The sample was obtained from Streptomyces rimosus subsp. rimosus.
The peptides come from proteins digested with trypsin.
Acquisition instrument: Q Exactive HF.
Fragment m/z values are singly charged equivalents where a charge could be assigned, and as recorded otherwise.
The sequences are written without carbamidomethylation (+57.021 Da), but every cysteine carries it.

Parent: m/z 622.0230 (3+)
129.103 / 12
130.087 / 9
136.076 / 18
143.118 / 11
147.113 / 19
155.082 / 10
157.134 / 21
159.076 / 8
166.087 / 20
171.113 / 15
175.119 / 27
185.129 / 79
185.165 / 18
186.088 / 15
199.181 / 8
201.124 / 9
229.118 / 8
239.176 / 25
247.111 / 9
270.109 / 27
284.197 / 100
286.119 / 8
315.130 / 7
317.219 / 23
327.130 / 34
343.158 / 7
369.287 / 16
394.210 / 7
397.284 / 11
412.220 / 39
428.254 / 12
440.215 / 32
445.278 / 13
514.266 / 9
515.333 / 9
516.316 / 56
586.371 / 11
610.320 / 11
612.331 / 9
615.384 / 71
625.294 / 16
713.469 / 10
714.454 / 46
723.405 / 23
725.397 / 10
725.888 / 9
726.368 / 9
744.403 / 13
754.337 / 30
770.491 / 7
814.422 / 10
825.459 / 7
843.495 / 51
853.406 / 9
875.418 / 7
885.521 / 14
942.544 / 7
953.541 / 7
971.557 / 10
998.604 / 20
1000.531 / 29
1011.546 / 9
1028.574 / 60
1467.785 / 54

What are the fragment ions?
{"y1-H2O": 129.10, "y1-NH3": 130.09, "internal AV-CO": 143.12, "y1": 147.11, "internal PG": 155.08, "a2": 157.13, "internal AV": 171.11, "b2": 185.13, "internal GQ": 186.09, "internal EV-CO": 201.12, "internal EV": 229.12, "internal PGD": 270.11, "b3": 284.20, "internal GQE": 315.13, "y3": 317.22, "internal PGDG": 327.13, "a4": 369.29, "b4": 397.28, "y4-NH3": 428.25, "internal PGDGI": 440.22, "y4": 445.28, "y5": 516.32, "y6": 615.38, "y7": 714.45, "b8": 723.41, "y15-H2O^2+": 725.40, "y15-NH3^2+": 725.89, "y8": 843.50, "y9-H2O": 953.54, "y9": 971.56, "y10-NH3": 1011.55, "y10": 1028.57, "y15": 1467.79}

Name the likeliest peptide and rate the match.
LAVIPGDGIGQEVVAQGLK - 0.99

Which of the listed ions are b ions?
b2, b3, b4 and b8.